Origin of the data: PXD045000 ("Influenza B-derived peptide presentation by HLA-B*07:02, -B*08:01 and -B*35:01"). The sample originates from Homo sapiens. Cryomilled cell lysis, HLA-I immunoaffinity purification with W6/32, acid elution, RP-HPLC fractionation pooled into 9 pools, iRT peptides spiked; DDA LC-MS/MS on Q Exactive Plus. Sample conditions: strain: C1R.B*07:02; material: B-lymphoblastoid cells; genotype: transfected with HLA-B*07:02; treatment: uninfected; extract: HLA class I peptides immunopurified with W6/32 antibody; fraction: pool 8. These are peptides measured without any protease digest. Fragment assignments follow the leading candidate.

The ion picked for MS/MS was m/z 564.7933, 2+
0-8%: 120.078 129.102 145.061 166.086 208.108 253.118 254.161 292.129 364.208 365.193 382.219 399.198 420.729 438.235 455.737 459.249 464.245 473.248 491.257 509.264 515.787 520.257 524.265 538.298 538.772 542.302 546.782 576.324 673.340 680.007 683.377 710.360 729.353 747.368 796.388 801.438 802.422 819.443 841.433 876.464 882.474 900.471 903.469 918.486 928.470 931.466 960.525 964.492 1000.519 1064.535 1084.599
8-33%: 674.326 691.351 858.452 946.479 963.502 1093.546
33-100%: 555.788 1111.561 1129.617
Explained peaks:
| m/z | ion |
|---|---|
| 166.086 | y(1)+ |
| 253.118 | y(2)+ |
| 438.235 | y(4)+ |
| 747.368 | y(7)+ |
| 903.469 | y(8)+ |
| 1000.519 | y(9)+ |
| 382.219 | b(3)+ |
| 576.324 | b(5)+ |
| 691.351 | b(6)+ |
| 819.443 | b(7)+ |
| 876.464 | b(8)+ |
| 963.502 | b(9)+ |
| 292.129 | y(3)-H2O+ |
| 729.353 | y(7)-H2O+ |
| 208.108 | b(2)-H2O+ |
| 364.208 | b(3)-H2O+ |
| 365.193 | b(3)-NH3+ |
| 673.340 | b(6)-H2O+ |
| 674.326 | b(6)-NH3+ |
| 801.438 | b(7)-H2O+ |
| 802.422 | b(7)-NH3+ |
| 858.452 | b(8)-H2O+ |
| 946.479 | b(9)-NH3+ |
| 473.248 | b(9)-H2O++ |
| 555.788 | prec-H2O++ |
| 145.061 | internal GS |
| 254.161 | internal PR |
| 120.078 | Imm-F |
Interpretation: QPRPPDKGSF
Estimated confidence: 99%
Chemical formula: C50H77N15O15 | Precursor mass error: -0.3 ppm | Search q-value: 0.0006 | Precursor neutral mass: 1127.572 Da | Order not fixed by the main ion series: none